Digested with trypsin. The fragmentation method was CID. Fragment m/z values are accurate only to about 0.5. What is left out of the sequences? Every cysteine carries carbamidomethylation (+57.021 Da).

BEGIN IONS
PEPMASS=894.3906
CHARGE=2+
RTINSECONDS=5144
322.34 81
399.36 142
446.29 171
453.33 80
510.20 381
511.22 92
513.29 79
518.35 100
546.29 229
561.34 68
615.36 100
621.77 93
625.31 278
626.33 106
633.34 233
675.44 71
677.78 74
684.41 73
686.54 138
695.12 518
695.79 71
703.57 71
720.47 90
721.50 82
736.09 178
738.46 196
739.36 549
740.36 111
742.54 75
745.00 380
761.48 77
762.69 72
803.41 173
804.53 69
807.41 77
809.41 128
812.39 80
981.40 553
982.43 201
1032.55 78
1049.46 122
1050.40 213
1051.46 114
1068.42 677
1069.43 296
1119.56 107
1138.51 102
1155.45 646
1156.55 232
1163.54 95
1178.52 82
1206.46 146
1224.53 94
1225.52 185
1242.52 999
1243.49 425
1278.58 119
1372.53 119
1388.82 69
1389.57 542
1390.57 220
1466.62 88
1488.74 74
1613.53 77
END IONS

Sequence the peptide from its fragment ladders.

Neutral precursor mass: 1786.767 Da, from m/z 894.3906 at charge 2+.

y series from the C-terminal end, starting value H2O + H+ (19.018):
y2 322.34: +303.32 = a gap (could be F + R, or M(+15.99) + R, in either order)
y3 453.33: +130.99 = M
y4 510.20: +56.87 = G
y5 625.31: +115.11 = D
y6 739.36: +114.05 = N
y8 981.40: +242.04 = a gap (could be E + L/I, or K/Q + N, in either order)
y9 1068.42: +87.02 = S
y10 1155.45: +87.03 = S
y11 1242.52: +87.07 = S
y12 1389.57: +147.05 = F
y13 1488.74: +99.17 = V
From the last y ion to the whole peptide (MH+): 299.03 = a gap (could be L/I + W, in either order)

b ions in order from the N-terminus, measured from a proton (1.007):
b? 399.36: +398.35 = a gap, not read here
b? 546.29: +146.93 = F
b? 633.34: +87.05 = S
b? 720.47: +87.13 = S
b? 807.41: +86.94 = S
b? 1049.46: +242.05 = a gap (could be E + L/I, or K/Q + N, in either order)
b? 1163.54: +114.08 = N
b? 1278.58: +115.04 = D
b? 1466.62: +188.04 = a gap (could be G + M, or S + T, in either order)
b? 1613.53: +146.91 = possibly F, or M(+15.99)
Last b -> MH+ - H2O (whole peptide): 156.23 = R

What the steps support is [299.03]VFSSS[242.05]NDGM[146.91]R; they leave the rest open.

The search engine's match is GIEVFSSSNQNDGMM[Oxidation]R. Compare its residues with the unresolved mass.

The gap of 299.03 is GIE, calculated 299.148.
The gap of 242.05 is NQ, calculated 242.102.
The gap of 146.91 is M[Oxidation], calculated 147.035.
Whole peptide: calculated 1786.761 Da, measured 1786.767.

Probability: 0.85
Could also be: GIEVFSSSNQNDGM[Oxidation]MR 0.15
Peak labels (top candidate): 322.34 y2, 399.36 b4, 453.33 y3, 510.20 y4, 511.22 y4 13C, 518.35 a5, 546.29 b5, 615.36 b6-H2O, 621.77 y11^2+, 625.31 y5, 626.33 y5 13C, 633.34 b6, 695.12 y12^2+, 720.47 b7, 739.36 y6, 740.36 y6 13C, 745.00 y13^2+, 807.41 b8, 809.41 y14^2+, 981.40 y8, 982.43 y8 13C, 1032.55 b10-NH3, 1049.46 b10, 1050.40 y9-H2O, 1051.46 y9-H2O 13C, 1068.42 y9, 1069.43 y9 13C, 1138.51 y10-NH3, 1155.45 y10, 1156.55 y10 13C, 1163.54 b11, 1224.53 y11-H2O, 1225.52 y11-NH3, 1242.52 y11, 1243.49 y11 13C, 1278.58 b12, 1372.53 y12-NH3, 1389.57 y12, 1390.57 y12 13C, 1466.62 b14, 1488.74 y13, 1613.53 b15